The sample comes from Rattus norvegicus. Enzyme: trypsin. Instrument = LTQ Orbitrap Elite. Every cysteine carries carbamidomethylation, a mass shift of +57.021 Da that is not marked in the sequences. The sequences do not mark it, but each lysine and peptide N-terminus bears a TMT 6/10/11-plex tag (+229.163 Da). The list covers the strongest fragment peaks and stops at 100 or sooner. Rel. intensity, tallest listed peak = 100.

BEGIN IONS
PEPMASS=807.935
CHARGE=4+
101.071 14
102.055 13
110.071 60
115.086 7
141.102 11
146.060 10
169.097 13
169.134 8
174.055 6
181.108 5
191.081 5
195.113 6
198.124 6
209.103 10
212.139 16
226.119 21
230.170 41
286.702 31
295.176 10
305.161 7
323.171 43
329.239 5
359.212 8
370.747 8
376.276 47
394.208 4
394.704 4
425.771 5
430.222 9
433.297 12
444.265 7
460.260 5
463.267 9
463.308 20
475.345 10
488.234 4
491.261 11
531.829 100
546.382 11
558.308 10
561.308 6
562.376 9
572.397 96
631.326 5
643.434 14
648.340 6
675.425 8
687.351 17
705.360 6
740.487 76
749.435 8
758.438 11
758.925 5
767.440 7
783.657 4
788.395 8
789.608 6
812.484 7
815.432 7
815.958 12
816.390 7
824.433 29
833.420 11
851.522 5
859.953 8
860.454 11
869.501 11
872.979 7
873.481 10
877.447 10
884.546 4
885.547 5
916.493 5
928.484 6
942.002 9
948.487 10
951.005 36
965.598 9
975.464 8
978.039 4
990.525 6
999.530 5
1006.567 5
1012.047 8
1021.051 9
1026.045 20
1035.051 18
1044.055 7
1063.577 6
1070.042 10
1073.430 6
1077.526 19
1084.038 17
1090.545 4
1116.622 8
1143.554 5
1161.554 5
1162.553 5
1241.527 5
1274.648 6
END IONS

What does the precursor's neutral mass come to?
The m/z less the proton mass (1.00728), all multiplied by 4, is 3227.711 Da.

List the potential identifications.
  ETTSGTAAEPVKNSS[Phospho]PAPPQPAPVK [90%]
  ETTSGTAAEPVKNS[Phospho]SPAPPQPAPVK [5%]
Too few site-determining ions to place the modification firmly.

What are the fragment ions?
mz,ion
101.071,imm Q
102.055,imm E
141.102,internal-PA-CO
169.097,internal-PA
195.113,internal-PP
198.124,internal-PQ-CO
226.119,internal-PQ
230.170,cleaved tag
286.702,y3++
323.171,internal-PPQ
359.212,b1
370.747,y5++
376.276,y1
394.208,internal-APPQ
460.260,b2
475.345,y2
491.261,internal-PAPPQ
531.829,y8++
561.308,b3
572.397,y3
643.434,y4
648.340,b4
687.351,b5-H2O
705.360,b5
740.487,y5
788.395,b6-H2O
815.958,b12++
851.522,y6-NH3
872.979,b13++
873.481,b13++ isotope
877.447,b7
916.493,b14++
948.487,b8
951.005,b15-H3PO4++
965.598,y7
999.530,b16-H3PO4++
1035.051,b17-H3PO4++
1077.526,b9
1084.038,b17++